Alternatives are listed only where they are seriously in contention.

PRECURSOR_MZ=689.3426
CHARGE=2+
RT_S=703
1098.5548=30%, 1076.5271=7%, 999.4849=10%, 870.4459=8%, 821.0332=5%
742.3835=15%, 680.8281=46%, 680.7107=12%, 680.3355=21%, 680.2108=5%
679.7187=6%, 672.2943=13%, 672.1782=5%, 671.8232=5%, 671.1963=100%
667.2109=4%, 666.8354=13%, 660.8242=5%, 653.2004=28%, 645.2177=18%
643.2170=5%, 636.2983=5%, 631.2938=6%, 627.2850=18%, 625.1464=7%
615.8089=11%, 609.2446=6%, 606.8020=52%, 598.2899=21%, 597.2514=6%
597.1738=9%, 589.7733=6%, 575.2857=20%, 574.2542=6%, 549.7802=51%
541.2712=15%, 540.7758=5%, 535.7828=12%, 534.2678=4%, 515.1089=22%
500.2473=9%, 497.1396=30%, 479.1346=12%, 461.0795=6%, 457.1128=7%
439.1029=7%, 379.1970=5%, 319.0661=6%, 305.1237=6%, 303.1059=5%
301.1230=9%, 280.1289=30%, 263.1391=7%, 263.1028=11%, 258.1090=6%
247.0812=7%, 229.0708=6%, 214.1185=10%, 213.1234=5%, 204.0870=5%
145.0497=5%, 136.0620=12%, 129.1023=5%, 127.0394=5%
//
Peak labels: 280.1289 [y2], 379.1970 [y3], 636.2983 [y5], 575.2857 [y9²⁺], 742.3835 [b6], 870.4459 [b7], 999.4849 [b8], 500.2473 [b8²⁺], 1098.5548 [b9], 549.7802 [b9²⁺], 606.8020 [b10²⁺], 263.1028 [y2-NH3], 540.7758 [b9-H2O²⁺], 541.2712 [b9-NH3²⁺], 598.2899 [b10-NH3²⁺], 680.3355 [precursor-H2O²⁺], 680.8281 [precursor-NH3²⁺], 214.1185 [int VN], 258.1090 [int QE]
Ranked matches:
1. LDRNKDQEVNF	99%
Modifications: none
Error: +1.6 ppm
Explained intensity: 43%
Backbone bonds with an ion: 6 of 10
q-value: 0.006
Protein's organism: Homo sapiens
Neutral mass: 1376.671 Da
Order not fixed by the main ion series: L1-D2, R3-D6

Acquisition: Species sampled: Homo sapiens. Sample details: strain: A375; material: melanoma cells; extract: MHC class I immunopeptides (mild acid elution); method: Orbitrap Astral, data dependent acquisition. No enzymatic digestion preceded the measurement of these peptides. The method of fragmentation was HCD.